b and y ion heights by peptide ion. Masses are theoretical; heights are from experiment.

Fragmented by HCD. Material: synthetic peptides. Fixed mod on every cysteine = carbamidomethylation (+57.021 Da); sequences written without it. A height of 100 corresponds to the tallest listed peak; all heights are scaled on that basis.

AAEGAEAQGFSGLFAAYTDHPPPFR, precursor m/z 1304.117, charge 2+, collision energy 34
* 143.081	4% (b2)
* 175.119	30% (y1)
* 272.124	6% (b3)
* 329.146	17% (b4)
* 400.183	12% (b5)
* 516.293	31% (y4)
* 529.225	9% (b6)
* 600.262	6% (b7)
* 613.346	100% (y5)
* 750.405	57% (y6)
* 966.479	12% (y8)
* 1129.542	11% (y9)
* 1200.580	13% (y10)
* 1271.617	15% (y11)
* 1588.791	9% (y14)
* 1879.913	9% (y17)

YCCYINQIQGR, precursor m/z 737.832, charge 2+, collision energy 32
* 175.119	8% (y1)
* 232.140	31% (y2)
* 324.101	66% (b2)
* 360.199	37% (y3)
* 473.283	28% (y4)
* 484.132	46% (b3)
* 576.285	2% (y9++)
* 601.342	21% (y5)
* 647.195	6% (b4)
* 656.300	3% (y10++)
* 715.385	100% (y6)
* 760.279	2% (b5)
* 828.469	65% (y7)
* 991.532	60% (y8)
* 1151.563	100% (y9)
* 1311.593	5% (y10)

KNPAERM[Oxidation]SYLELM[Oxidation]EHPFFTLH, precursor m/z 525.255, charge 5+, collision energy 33
* 156.077	100% (y1)
* 243.145	6% (b2)
* 269.161	10% (y2)
* 310.820	3% (b8+++)
* 340.198	3% (b3)
* 348.693	1% (b6++)
* 370.208	5% (y3)
* 381.203	6% (y6++)
* 411.235	1% (b4)
* 422.211	4% (b7++)
* 429.878	3% (y10+++)
* 445.884	2% (b11+++)
* 449.732	4% (y7++)
* 465.727	28% (b8++)
* 514.253	2% (y8++)
* 517.277	5% (y4)
* 540.278	1% (b5)
* 547.258	33% (b9++)
* 587.771	11% (y9++)
* 603.800	12% (b10++)
* 644.313	11% (y10++)
* 664.345	2% (y5)
* 668.322	11% (b11++)
* 708.834	6% (y11++)
* 761.398	11% (y6)
* 765.376	2% (y12++)
* 898.457	2% (y7)
* 1027.500	1% (y8)
* 1093.510	1% (b9)

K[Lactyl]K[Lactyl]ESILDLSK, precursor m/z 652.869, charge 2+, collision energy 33
* 147.113	22% (y1)
* 234.145	45% (y2)
* 347.229	31% (y3)
* 401.239	47% (b2)
* 422.245	1% (b6++)
* 462.256	29% (y4)
* 530.282	33% (b3)
* 552.811	3% (y9++)
* 575.340	25% (y5)
* 579.816	1% (b9++)
* 617.314	11% (b4)
* 688.424	10% (y6)
* 730.398	10% (b5)
* 775.456	39% (y7)
* 843.482	5% (b6)
* 904.499	100% (y8)
* 958.509	15% (b7)
* 1071.593	1% (b8)
* 1104.615	36% (y9)

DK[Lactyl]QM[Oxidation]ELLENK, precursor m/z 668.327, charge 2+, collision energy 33
* 147.113	54% (y1)
* 261.156	100% (y2)
* 316.150	71% (b2)
* 390.198	46% (y3)
* 444.209	46% (b3)
* 503.282	75% (y4)
* 591.244	17% (b4)
* 610.813	7% (y9++)
* 616.366	36% (y5)
* 720.287	18% (b5)
* 745.409	41% (y6)
* 833.371	10% (b6)
* 892.444	48% (y7)
* 946.455	5% (b7)
* 1020.503	41% (y8)

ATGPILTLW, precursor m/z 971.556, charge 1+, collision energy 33
* 173.092	8% (b2)
* 205.097	40% (y1)
* 230.114	11% (b3)
* 318.181	56% (y2)
* 327.166	35% (b4)
* 440.250	100% (b5)
* 553.334	72% (b6)
* 654.382	50% (b7)
* 742.450	10% (y6)
* 767.466	22% (b8)
* 799.471	6% (y7)

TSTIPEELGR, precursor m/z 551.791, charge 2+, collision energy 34
* 175.119	70% (y1)
* 189.087	5% (b2)
* 290.135	4% (b3)
* 345.224	12% (y3)
* 350.685	15% (y6++)
* 474.267	6% (y4)
* 603.310	3% (y5)
* 629.314	2% (b6)
* 700.362	100% (y6)
* 813.446	9% (y7)
* 914.494	10% (y8)

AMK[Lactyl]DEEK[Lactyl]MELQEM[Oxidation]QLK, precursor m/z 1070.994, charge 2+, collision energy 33
* 147.113	30% (y1)
* 203.085	19% (b2)
* 260.197	43% (y2)
* 388.255	28% (y3)
* 403.201	100% (b3)
* 518.228	48% (b4)
* 535.291	45% (y4)
* 664.333	36% (y5)
* 776.313	19% (b6)
* 792.392	54% (y6)
* 905.476	36% (y7)
* 976.429	22% (b7)
* 1034.519	41% (y8)
* 1165.559	75% (y9)
* 1365.675	27% (y10)
* 1738.787	21% (y13)

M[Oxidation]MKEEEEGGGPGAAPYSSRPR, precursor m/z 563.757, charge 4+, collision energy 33
* 175.119	4% (y1)
* 272.172	4% (y2)
* 279.083	3% (b2)
* 383.204	1% (y6++)
* 386.872	78% (y11+++)
* 397.657	2% (b6++)
* 405.879	7% (y12+++)
* 407.178	2% (b3)
* 431.730	30% (y7++)
* 462.178	3% (b7++)
* 467.249	35% (y8++)
* 490.689	4% (b8++)
* 502.767	25% (y9++)
* 519.199	3% (b9++)
* 531.278	100% (y10++)
* 536.221	3% (b4)
* 579.804	81% (y11++)
* 602.337	2% (y5)
* 608.315	20% (y12++)
* 636.826	24% (y13++)
* 658.649	2% (y19+++)
* 665.337	50% (y14++)
* 729.858	10% (y15++)
* 765.400	1% (y6)
* 794.306	9% (b6)
* 858.900	1% (y17++)
* 862.453	12% (y7)
* 933.490	3% (y8)
* 980.370	1% (b8)
* 1037.391	1% (b9)
* 1094.413	4% (b10)

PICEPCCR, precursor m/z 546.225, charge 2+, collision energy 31
* 175.119	6% (y1)
* 211.144	27% (b2)
* 296.620	2% (y4++)
* 371.175	13% (b3)
* 441.157	4% (y6++)
* 500.217	8% (b4)
* 592.233	57% (y4)
* 721.276	21% (y5)
* 881.306	100% (y6)
* 994.390	20% (y7)

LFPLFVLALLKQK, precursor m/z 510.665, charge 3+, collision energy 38
* 147.113	18% (y1)
* 261.160	47% (b2)
* 275.171	23% (y2)
* 315.221	3% (y5++)
* 350.739	2% (y6++)
* 358.213	100% (b3)
* 403.266	60% (y3)
* 407.281	11% (y7++)
* 456.816	7% (y8++)
* 471.297	3% (b4)
* 516.350	53% (y4)
* 530.350	12% (y9++)
* 629.434	38% (y5)
* 635.418	8% (y11++)
* 700.472	62% (y6)
* 813.556	64% (y7)
* 912.624	31% (y8)
* 1059.693	38% (y9)
* 1172.776	8% (y10)

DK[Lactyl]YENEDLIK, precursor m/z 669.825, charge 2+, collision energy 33
* 147.113	27% (y1)
* 260.197	10% (y2)
* 316.150	70% (b2)
* 373.281	12% (y3)
* 479.214	12% (b3)
* 488.308	17% (y4)
* 617.350	6% (y5)
* 731.393	27% (y6)
* 860.436	44% (y7)
* 1023.499	100% (y8)